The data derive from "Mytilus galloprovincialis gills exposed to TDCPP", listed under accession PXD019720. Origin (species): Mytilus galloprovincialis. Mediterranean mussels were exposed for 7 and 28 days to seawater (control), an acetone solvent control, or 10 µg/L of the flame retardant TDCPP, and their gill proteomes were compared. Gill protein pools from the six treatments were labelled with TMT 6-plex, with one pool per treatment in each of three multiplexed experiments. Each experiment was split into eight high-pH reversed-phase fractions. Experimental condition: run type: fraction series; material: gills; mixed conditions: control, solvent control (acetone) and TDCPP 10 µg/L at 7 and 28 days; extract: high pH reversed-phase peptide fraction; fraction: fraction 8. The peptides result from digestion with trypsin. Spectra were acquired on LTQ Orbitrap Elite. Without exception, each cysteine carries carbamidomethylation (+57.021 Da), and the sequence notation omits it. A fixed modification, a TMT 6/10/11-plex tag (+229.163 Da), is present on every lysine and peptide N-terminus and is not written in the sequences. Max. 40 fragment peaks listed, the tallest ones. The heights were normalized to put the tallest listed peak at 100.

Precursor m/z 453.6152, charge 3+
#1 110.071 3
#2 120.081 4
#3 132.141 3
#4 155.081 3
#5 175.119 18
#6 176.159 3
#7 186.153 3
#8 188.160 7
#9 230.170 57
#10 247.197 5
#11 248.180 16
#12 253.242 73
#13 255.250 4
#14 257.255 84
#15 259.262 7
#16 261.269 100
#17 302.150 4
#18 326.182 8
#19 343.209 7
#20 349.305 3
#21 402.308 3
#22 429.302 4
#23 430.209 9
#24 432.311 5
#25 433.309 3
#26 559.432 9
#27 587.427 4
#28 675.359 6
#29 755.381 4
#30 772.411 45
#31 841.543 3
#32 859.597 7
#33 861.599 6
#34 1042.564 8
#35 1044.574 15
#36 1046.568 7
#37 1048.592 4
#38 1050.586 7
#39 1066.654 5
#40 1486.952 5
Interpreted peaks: 120.08 -> immonium F, 175.12 -> y1, 230.17 -> intact tag, 326.18 -> y3-17, 343.21 -> y3, 559.43 -> a1, 587.43 -> b1, 675.36 -> y6, 755.38 -> y7-17, 772.41 -> y7
Top candidate: KPGFQPAR (99%)
Molecular formula: C57[13C]8H105N15[15N]2O14
Calculated monoisotopic mass: 1357.8236 Da
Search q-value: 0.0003
Protein match: Cilia- and flagella-associated protein 91 (MGAL_10B051576, A0A8B6EW69)
Protein positions: 10-17
Protein's organism: Mytilus galloprovincialis
Measured neutral mass: 1357.824 Da